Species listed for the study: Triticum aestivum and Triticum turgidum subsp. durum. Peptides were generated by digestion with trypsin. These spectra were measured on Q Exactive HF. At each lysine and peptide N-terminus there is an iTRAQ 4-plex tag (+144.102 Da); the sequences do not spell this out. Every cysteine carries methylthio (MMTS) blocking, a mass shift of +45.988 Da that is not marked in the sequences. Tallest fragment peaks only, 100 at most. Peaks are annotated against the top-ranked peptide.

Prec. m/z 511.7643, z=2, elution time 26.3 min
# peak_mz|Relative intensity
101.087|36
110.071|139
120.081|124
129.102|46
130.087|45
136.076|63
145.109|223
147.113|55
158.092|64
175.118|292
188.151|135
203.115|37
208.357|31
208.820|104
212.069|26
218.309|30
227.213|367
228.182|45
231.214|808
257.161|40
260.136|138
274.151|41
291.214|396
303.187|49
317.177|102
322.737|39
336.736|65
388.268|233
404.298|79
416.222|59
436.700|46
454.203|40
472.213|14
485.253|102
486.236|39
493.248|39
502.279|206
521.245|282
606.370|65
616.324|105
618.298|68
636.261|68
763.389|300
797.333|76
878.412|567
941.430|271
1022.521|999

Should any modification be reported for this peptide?
None to report.

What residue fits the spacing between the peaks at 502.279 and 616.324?
The gap comes to 114.045. The residue that fits is asparagine (N), residue mass 114.043.

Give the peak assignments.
{"175.118": "y1 +R", "502.279": "y4 +PMV", "616.324": "y5 +N", "763.389": "y6 +F", "260.136": "b1 +D", "521.245": "b3 +FN", "618.298": "b4 +P", "158.092": "y1-NH3", "257.161": "y2-NH3", "485.253": "y4-NH3", "493.248": "a3", "1022.521": "parent", "120.081": "imm. F", "145.109": "whole tag"}

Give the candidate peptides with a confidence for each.
DFNPMVR
Assignment confidence: very strong

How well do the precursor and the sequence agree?
Compared with the calculated m/z (511.7641), the error amounts to +0.4 ppm.